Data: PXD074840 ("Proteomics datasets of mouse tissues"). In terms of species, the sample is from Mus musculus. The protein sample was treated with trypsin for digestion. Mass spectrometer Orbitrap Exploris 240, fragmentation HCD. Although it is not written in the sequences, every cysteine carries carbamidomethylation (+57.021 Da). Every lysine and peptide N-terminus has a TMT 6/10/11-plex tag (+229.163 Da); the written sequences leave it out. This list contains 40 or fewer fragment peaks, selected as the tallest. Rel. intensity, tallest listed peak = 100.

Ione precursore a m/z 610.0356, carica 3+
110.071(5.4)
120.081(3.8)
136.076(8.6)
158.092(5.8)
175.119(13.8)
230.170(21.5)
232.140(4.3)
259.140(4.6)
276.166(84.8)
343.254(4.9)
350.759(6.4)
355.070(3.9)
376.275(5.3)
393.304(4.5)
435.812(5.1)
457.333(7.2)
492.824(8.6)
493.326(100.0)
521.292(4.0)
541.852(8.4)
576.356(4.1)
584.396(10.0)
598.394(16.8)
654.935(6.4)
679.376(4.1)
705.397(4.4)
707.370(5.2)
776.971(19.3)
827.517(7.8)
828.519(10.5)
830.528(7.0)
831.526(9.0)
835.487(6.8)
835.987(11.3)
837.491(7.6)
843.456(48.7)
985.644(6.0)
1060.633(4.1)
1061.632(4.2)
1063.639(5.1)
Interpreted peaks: 158.092 y1-NH3, 175.119 y1, 230.170 intact tag, 259.140 y2-NH3, 276.166 y2, 343.254 b1, 350.759 b2^2, 435.812 b4^2, 493.326 b5^2, 541.852 b6^2, 598.394 b7^2, 654.935 b8^2, 776.971 b10^2, 843.456 y7, 985.644 b5
Match: IKLGDPLLEDTR
Estimated confidence: confident, 99%
Modified residues: only the fixed ones
Chemical formula: C76[13C]8H144N18[15N]2O24
Calculated mass: 1827.0871 Da
Explained intensity: 69%
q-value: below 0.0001
Protein: 4-trimethylaminobutyraldehyde dehydrogenase (Aldh9a1, Q9JLJ2)
Protein positions: 315-326
Species: Mus musculus
Measured neutral mass: 1827.085 Da